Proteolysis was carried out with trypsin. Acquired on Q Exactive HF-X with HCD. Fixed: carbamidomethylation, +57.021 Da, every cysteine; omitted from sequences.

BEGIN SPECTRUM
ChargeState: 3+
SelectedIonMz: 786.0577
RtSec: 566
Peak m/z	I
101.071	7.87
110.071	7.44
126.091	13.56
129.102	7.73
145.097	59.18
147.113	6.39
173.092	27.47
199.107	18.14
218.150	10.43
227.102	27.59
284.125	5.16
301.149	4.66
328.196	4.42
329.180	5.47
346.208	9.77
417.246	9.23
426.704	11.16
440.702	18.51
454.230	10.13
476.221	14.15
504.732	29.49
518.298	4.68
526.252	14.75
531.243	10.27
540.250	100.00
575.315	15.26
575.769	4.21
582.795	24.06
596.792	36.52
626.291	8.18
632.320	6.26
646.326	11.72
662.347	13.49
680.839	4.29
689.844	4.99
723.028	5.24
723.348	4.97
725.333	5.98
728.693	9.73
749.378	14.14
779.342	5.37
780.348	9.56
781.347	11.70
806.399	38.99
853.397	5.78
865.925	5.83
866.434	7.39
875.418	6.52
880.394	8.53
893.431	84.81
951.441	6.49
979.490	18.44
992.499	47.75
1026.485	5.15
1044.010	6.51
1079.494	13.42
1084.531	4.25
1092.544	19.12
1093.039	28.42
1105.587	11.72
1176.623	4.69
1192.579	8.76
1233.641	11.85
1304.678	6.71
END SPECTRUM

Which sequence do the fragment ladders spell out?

Precursor: m/z 786.0577; charge: 3+; neutral mass: 2355.151 Da.

Start at 19.018 (water plus a proton) and follow the y series from the C-terminus:
y1 147.113: +128.095 = K
y2 218.150: +71.037 = A
y3 346.208: +128.058 = Q
y4 417.246: +71.038 = A
y5 518.298: +101.052 = T
y6 575.315: +57.017 = G
y7 662.347: +87.032 = S
y8 749.378: +87.031 = S
y9 806.399: +57.021 = G
y10 893.431: +87.032 = S
y11 992.499: +99.068 = V
y12 1105.587: +113.088 = L/I
y13 1176.623: +71.036 = A
y14 1233.641: +57.018 = G
y15 1304.678: +71.037 = A
MH+ exceeds the last y ion by 1051.48, corresponding to a stretch of undetermined residues

From these steps alone: [gap 1051.48]AGALVSGSSGTAQAK. Leu and Ile weigh the same, so both are written L.

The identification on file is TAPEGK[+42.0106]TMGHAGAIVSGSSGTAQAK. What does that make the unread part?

Gap 1051.48 -> TAPEGK[+42.0106]TMGH (1051.476)
Whole peptide: calculated 2355.149 Da, measured 2355.151.

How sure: 99%
Explained peaks: imm. Q at 101.071 | imm. H at 110.071 | imm. K(ac)-NH3 at 126.091 | y1-H2O at 129.102 | a2 at 145.097 | y1 at 147.113 | b2 at 173.092 | int. PE-CO at 199.107 | y2 at 218.150 | int. PE at 227.102 | int. PEG at 284.125 | int. TAQ at 301.149 | y3-H2O at 328.196 | y3-NH3 at 329.180 | y3 at 346.208 | y4 at 417.246 | int. PEGK[+42.0106] at 454.230 | y5 at 518.298 | y6 at 575.315 | b13²⁺ at 626.291 | y7 at 662.347 | y23³⁺ at 728.693 | y8 at 749.378 | y9 at 806.399 | y19²⁺ at 865.925 | y19²⁺ M+1 at 866.434 | y10-H2O at 875.418 | y10 at 893.431 | y21²⁺ at 979.490 | y11 at 992.499 | y22²⁺ at 1044.010 | y23²⁺ at 1092.544 | y23²⁺ M+1 at 1093.039 | y12 at 1105.587 | y13 at 1176.623 | y14 at 1233.641 | y15 at 1304.678